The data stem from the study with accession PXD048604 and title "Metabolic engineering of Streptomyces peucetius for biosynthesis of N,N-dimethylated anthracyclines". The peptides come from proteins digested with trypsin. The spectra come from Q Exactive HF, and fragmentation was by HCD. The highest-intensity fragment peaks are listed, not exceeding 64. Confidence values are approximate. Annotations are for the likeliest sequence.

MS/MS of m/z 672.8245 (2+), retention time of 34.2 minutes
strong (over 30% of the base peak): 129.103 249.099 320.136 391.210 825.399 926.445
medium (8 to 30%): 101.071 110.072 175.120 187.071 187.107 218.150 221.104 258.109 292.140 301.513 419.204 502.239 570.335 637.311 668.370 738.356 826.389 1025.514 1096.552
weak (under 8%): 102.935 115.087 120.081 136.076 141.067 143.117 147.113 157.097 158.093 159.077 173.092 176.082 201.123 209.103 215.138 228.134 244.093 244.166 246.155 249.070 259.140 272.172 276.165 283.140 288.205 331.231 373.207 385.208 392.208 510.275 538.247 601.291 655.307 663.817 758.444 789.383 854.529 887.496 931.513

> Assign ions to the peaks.
320.136 b3, 249.099 b2, 926.445 y8, 825.399 y7, 391.210 a4, 175.120 y1, 221.104 a2, 1025.514 y9, 1096.552 y10, 110.072 H immonium, 419.204 b4, 292.140 a3, 738.356 y6, 637.311 y5, 101.071 Q immonium, 502.239 b5-H2O, 538.247 y4, 259.140 y2-NH3, 276.165 y2, 158.093 y1-NH3, 209.103 HA internal, 201.123 VT internal, 663.817 prec-H2O++, 789.383 b8-H2O

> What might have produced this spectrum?
[Gln->pyro-Glu]-QHAVTSTVMMTR - secure, 99%

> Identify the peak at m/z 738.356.
That peak, m/z 738.356, is y6: the last 6 residues (TVMMTR), charge 1+.